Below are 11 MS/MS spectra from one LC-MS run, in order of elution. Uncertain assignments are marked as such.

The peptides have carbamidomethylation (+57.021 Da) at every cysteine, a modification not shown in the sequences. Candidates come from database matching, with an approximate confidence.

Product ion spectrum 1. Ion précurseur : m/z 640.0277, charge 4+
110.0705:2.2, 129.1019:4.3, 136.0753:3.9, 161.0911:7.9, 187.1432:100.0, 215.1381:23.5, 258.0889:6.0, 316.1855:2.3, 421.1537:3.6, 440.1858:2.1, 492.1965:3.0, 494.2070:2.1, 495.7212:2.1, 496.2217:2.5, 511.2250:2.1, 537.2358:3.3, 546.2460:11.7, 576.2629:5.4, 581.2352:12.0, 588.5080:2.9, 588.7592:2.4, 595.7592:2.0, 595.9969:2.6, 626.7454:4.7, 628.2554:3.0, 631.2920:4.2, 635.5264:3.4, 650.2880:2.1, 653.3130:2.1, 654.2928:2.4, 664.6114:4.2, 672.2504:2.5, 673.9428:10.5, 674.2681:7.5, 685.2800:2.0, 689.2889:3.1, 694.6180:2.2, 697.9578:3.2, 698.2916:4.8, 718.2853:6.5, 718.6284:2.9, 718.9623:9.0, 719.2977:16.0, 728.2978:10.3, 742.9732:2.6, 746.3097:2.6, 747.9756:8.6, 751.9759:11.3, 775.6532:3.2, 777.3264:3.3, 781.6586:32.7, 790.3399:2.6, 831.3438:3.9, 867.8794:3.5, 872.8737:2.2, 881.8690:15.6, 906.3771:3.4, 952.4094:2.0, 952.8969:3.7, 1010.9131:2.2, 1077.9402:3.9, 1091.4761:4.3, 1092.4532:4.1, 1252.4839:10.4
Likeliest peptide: TLTSGGHAEHEGKPYCNHPCYAA (good)
Modifications: only the fixed ones
Calculated monoisotopic mass: 2556.0910 Da
Organism: Homo sapiens
Peptide ends: one end was not made by the enzyme
Annotated peaks: 161.0911 [y2 +AA], 581.2352 [y5 +PCY], 718.2853 [y6 +H], 1252.4839 [y10], 626.7454 [y10^2], 719.2977 [y12^2 +GK], 1077.9402 [y19^2], 718.9623 [y19^3], 747.9756 [y20^3 +S], 781.6586 [y21^3 +T], 215.1381 [b2 +TL], 316.1855 [b3 +T], 653.3130 [b13^2], 187.1432 [a2], 635.5264 [prec-H2O^4], 258.0889 [int. PC], 421.1537 [int. PYC], 672.2504 [int. PYCNH], 110.0705 [Imm-H], 136.0753 [Imm-Y]

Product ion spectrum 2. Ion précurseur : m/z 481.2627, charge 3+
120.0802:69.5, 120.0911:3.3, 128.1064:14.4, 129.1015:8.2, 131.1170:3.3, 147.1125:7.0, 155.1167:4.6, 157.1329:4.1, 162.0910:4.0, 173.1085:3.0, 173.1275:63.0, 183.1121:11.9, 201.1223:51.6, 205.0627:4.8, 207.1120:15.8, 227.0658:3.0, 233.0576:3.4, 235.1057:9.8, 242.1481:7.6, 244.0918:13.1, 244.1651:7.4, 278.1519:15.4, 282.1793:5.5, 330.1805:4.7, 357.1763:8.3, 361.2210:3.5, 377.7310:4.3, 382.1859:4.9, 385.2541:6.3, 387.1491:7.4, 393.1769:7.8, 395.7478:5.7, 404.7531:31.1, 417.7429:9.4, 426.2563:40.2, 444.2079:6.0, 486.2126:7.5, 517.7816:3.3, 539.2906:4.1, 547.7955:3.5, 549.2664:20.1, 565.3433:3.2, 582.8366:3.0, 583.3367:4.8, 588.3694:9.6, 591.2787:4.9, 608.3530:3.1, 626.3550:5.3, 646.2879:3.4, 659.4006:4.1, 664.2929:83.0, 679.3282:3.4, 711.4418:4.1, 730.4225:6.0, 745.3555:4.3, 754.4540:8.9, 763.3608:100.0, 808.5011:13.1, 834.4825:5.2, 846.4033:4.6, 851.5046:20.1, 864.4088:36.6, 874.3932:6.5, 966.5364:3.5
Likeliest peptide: FSLQDPPNKK(+43.01)PK (tentative); or FSLQDPPNK(+43.01)KPK (tentative)
Organism: Homo sapiens
Annotated peaks (top candidate): 147.1125 [y1 +K], 244.1651 [y2 +P], 754.4540 [y6], 377.7310 [y6^2], 851.5046 [y7 +P], 426.2563 [y7^2], 966.5364 [y8 +D], 547.7955 [y9^2 +Q], 235.1057 [b2 +FS], 591.2787 [b5 +LQD], 129.1015 [y1-H2O], 834.4825 [y7-NH3], 417.7429 [y7-NH3^2], 539.2906 [y9-NH3^2], 330.1805 [b3-H2O], 207.1120 [a2], 357.1763 [int. LQD], 444.2079 [int. SLQD], 608.3530 [int. PPNKK(+43.01)], 120.0802 [Imm-F]

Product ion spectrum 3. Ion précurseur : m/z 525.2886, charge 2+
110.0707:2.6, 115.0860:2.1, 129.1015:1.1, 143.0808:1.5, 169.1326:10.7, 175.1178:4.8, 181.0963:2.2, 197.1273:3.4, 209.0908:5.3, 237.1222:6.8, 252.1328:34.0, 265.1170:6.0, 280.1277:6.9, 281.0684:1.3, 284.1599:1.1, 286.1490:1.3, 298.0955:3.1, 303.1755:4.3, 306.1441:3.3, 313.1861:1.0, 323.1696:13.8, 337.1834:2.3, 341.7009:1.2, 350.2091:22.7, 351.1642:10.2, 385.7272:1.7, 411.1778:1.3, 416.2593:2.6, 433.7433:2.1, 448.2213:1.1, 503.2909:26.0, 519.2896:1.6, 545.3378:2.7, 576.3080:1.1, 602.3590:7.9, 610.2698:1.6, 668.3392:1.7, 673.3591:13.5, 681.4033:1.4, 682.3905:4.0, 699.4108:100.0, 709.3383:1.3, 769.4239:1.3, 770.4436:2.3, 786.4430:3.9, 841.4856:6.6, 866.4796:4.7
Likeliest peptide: (-18.01)-EPAAPVSIQR (fair)
Annotated peaks: 175.1178 [y1 +R], 303.1755 [y2 +Q], 416.2593 [y3 +I], 503.2909 [y4 +S], 602.3590 [y5 +V], 699.4108 [y6 +P], 350.2091 [y6^2], 770.4436 [y7 +A], 385.7272 [y7^2], 841.4856 [y8 +A], 209.0908 [b2 +(-18.01)-EP], 280.1277 [b3 +A], 351.1642 [b4 +A], 448.2213 [b5 +P], 286.1490 [y2-NH3], 681.4033 [y6-H2O], 682.3905 [y6-NH3], 181.0963 [a2], 252.1328 [a3], 323.1696 [a4], 115.0860 [int. AA-CO], 143.0808 [int. AA], 169.1326 [int. PV-CO], 197.1273 [int. PV], 284.1599 [int. PVS], 337.1834 [int. PAAP]

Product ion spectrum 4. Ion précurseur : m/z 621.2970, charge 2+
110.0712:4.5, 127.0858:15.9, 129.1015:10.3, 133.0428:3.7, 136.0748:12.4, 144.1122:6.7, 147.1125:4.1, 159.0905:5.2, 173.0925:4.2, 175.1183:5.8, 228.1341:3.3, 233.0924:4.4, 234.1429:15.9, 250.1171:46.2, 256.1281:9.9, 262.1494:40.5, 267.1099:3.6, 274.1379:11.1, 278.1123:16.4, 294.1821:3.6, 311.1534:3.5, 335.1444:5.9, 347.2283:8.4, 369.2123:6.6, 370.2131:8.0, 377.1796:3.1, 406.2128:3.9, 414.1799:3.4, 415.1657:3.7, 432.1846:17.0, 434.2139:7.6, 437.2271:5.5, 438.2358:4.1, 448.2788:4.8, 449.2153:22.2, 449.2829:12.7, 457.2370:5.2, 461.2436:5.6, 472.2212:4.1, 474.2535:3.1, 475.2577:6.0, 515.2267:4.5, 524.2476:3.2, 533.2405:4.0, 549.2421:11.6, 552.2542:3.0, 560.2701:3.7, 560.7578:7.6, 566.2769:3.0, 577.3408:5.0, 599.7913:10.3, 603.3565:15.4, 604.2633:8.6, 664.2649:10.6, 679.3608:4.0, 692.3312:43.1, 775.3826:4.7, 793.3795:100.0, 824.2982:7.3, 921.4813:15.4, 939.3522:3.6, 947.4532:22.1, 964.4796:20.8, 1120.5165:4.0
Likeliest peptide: NYK(+43.01)TAPFDSR (good)
Modifications: carbamylation on K3
Calculated monoisotopic mass: 1240.5837 Da
Organism: Homo sapiens
Annotated peaks: 175.1183 [y1 +R], 262.1494 [y2 +S], 377.1796 [y3 +D], 524.2476 [y4 +F], 692.3312 [y6 +AP], 793.3795 [y7 +T], 964.4796 [y8 +K(+43.01)], 278.1123 [b2 +NY], 449.2153 [b3 +K(+43.01)], 311.1534 [b5^2 +TA], 775.3826 [y7-H2O], 947.4532 [y8-NH3], 432.1846 [b3-NH3], 533.2405 [b4-NH3], 604.2633 [b5-NH3], 250.1171 [a2], 173.0925 [int. TA], 136.0748 [Imm-Y]

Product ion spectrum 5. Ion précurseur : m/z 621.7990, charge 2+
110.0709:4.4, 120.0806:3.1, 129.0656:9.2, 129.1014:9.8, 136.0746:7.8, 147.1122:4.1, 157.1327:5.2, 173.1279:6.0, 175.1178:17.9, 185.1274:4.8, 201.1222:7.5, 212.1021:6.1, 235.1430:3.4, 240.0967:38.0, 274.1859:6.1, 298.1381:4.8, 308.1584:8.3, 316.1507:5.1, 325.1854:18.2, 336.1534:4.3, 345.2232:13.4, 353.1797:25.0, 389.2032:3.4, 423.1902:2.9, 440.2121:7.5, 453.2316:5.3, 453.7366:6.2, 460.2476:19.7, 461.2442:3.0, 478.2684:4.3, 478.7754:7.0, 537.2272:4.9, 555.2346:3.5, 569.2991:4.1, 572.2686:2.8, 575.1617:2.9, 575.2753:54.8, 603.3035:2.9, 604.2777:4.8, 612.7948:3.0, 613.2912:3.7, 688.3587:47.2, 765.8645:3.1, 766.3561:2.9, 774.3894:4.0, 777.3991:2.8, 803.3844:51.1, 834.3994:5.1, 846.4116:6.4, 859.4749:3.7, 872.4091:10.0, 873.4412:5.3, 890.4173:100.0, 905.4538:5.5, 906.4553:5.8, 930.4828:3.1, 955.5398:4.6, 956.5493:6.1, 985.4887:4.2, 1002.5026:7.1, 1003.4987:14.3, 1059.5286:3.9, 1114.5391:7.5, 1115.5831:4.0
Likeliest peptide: (-18.01)-EQISDIDDAVR (fair)
Annotated peaks: 175.1178 [y1 +R], 274.1859 [y2 +V], 345.2232 [y3 +A], 460.2476 [y4 +D], 575.2753 [y5 +D], 688.3587 [y6 +I], 803.3844 [y7 +D], 890.4173 [y8 +S], 1003.4987 [y9 +I], 240.0967 [b2 +(-18.01)-EQ], 353.1797 [b3 +I], 440.2121 [b4 +S], 555.2346 [b5 +D], 872.4091 [y8-H2O], 985.4887 [y9-H2O], 1114.5391 [y10-NH3], 336.1534 [b3-NH3], 537.2272 [b5-H2O], 212.1021 [a2], 325.1854 [a3], 612.7948 [prec-H2O^2], 613.2912 [prec-NH3^2], 173.1279 [int. IS-CO], 201.1222 [int. IS], 298.1381 [int. ISD-H2O], 316.1507 [int. ISD]

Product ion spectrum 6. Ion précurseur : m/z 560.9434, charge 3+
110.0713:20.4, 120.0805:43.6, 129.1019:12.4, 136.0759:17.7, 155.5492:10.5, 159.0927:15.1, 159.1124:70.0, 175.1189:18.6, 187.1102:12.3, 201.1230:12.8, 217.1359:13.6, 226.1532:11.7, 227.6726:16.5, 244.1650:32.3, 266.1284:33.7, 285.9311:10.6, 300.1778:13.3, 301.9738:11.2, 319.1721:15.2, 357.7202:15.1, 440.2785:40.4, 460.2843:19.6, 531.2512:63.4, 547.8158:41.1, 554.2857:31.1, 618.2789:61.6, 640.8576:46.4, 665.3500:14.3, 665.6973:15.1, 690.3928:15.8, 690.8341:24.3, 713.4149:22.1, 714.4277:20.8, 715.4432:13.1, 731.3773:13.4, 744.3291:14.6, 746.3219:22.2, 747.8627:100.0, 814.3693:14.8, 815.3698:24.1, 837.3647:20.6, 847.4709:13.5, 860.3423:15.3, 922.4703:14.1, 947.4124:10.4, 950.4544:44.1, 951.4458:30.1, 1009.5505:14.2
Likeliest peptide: SVNGQIESLISPDGSR with a sodium ion in place of a proton (+21.982 Da); the site is not settled (good)
Organism: Homo sapiens
Annotated peaks: 175.1189 [y1 +R], 319.1721 [y3 +GS], 531.2512 [y5 +PD], 266.1284 [y5^2], 618.2789 [y6 +S], 731.3773 [y7 +I], 690.8341 [y13^2], 747.8627 [y14^2 +N], 187.1102 [b2 +SV], 837.3647 [b8], 950.4544 [b9 +L], 159.1124 [a2], 201.1230 [int. SL]

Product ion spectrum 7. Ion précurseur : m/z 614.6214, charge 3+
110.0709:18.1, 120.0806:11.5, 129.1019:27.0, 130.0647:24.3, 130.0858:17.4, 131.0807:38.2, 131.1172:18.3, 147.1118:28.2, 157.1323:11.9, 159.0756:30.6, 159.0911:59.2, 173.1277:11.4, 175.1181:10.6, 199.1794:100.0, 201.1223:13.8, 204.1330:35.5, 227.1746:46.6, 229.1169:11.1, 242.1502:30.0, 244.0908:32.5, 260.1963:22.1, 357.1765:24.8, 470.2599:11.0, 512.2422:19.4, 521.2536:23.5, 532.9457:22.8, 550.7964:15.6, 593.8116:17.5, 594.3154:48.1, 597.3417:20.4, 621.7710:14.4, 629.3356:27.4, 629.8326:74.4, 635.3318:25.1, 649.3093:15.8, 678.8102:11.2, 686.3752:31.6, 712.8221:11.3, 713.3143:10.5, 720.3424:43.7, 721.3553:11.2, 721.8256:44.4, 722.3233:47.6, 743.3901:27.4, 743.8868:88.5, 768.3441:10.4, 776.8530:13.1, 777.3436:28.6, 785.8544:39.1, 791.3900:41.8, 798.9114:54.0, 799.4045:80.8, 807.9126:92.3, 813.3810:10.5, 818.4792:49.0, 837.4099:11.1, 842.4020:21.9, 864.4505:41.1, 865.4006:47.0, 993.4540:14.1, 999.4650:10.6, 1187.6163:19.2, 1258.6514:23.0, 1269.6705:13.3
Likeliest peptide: SALQSINEWAAQTTDGK plus a sodium ion in place of a proton (+21.982 Da), site not determined (good)
Organism: Homo sapiens
Annotated peaks: 147.1118 [y1 +K], 204.1330 [y2 +G], 521.2536 [y5 +TTD], 649.3093 [y6 +Q], 720.3424 [y7 +A], 791.3900 [y8 +A], 621.7710 [y11^2 +NE(+21.98)W], 721.8256 [y13^2 +SI], 785.8544 [y14^2 +Q], 842.4020 [y15^2 +L], 159.0756 [b2 +SA], 865.4006 [b8], 129.1019 [y1-H2O], 130.0858 [y1-NH3], 712.8221 [y13-H2O^2], 713.3143 [y13-NH3^2], 776.8530 [y14-H2O^2], 777.3436 [y14-NH3^2], 131.0807 [a2], 159.0911 [Imm-W], 722.3233 [y13^2 13C]

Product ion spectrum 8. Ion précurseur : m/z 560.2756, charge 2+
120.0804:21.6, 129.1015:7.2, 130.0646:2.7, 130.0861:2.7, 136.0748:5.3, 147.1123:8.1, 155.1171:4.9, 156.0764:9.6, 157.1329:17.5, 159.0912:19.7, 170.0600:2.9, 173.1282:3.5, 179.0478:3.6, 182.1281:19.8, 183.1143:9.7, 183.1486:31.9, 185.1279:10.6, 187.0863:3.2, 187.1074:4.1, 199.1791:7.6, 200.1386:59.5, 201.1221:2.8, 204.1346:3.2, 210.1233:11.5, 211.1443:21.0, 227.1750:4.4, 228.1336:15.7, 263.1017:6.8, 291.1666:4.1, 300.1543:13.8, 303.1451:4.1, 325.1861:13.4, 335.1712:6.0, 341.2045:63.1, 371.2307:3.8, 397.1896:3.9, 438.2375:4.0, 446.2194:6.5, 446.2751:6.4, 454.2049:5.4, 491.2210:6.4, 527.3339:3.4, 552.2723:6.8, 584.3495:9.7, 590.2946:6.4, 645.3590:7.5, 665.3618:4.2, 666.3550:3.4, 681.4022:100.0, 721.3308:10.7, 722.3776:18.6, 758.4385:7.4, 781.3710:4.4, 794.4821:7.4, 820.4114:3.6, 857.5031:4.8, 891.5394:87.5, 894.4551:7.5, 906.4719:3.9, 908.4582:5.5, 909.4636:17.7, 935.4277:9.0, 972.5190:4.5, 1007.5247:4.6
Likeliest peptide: ALDVMVSTFH (good)
Modifications: none
Calculated monoisotopic mass: 1118.5430 Da
Organism: Homo sapiens
Peptide ends: one end was not made by the enzyme
Annotated peaks: 156.0764 [y1 +H], 303.1451 [y2 +F], 491.2210 [y4 +ST], 590.2946 [y5 +V], 721.3308 [y6 +M], 935.4277 [y8 +DV], 185.1279 [b2 +AL], 300.1543 [b3 +D], 157.1329 [a2], 120.0804 [Imm-F]

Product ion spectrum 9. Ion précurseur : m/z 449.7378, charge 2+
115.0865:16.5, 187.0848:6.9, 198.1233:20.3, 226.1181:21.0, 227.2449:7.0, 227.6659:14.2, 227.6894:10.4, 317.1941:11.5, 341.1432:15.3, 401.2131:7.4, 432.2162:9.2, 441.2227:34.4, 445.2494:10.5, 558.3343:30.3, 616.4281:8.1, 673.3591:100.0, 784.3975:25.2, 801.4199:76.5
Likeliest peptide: PQDLQAAR (firm)
Modifications: none
Calculated monoisotopic mass: 897.4668 Da
Peptide ends: one end was not made by the enzyme
Annotated peaks: 317.1941 [y3 +AAR], 445.2494 [y4 +Q], 558.3343 [y5 +L], 673.3591 [y6 +D], 801.4199 [y7 +Q], 401.2131 [y7^2], 226.1181 [b2 +PQ], 341.1432 [b3 +D], 784.3975 [y7-NH3], 198.1233 [a2], 441.2227 [prec-NH3^2]

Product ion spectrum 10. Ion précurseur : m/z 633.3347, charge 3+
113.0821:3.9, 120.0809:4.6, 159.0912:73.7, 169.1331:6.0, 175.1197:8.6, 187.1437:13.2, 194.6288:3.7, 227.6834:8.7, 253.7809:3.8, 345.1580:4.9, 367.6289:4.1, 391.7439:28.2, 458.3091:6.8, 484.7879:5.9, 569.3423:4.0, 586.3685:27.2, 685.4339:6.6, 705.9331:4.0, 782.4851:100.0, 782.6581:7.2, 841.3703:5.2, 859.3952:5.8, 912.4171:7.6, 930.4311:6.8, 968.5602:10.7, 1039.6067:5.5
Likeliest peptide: TICALGDGAAWPVQGLIR (good)
Modifications: only the fixed ones
Calculated monoisotopic mass: 1896.9880 Da
Organism: Homo sapiens
Peptide ends: one end was not made by the enzyme
Annotated peaks: 175.1197 [y1 +R], 458.3091 [y4 +GLI], 586.3685 [y5 +Q], 685.4339 [y6 +V], 782.4851 [y7 +P], 391.7439 [y7^2], 968.5602 [y8 +W], 484.7879 [y8^2], 1039.6067 [y9 +A], 859.3952 [b9], 930.4311 [b10 +A], 569.3423 [y5-NH3], 912.4171 [b10-H2O], 187.1437 [a2], 345.1580 [int. ICA], 159.0912 [Imm-W]

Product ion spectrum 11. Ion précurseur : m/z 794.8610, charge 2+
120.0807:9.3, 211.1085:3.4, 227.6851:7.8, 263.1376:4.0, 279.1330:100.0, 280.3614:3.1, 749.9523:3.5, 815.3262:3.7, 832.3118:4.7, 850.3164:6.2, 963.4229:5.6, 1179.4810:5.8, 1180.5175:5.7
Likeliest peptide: QEGETSSMIFSIPY (tentative)
Annotated peaks: 279.1330 [y2 +PY], 850.3164 [b8], 963.4229 [b9 +I], 832.3118 [b8-H2O], 1179.4810 [b11-H2O], 120.0807 [Imm-F]

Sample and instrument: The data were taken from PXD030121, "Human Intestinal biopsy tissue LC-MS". In terms of species, the sample is from Homo sapiens. Enzyme used for proteolysis: trypsin. The spectra come from Orbitrap Exploris 480, and fragmentation was by HCD.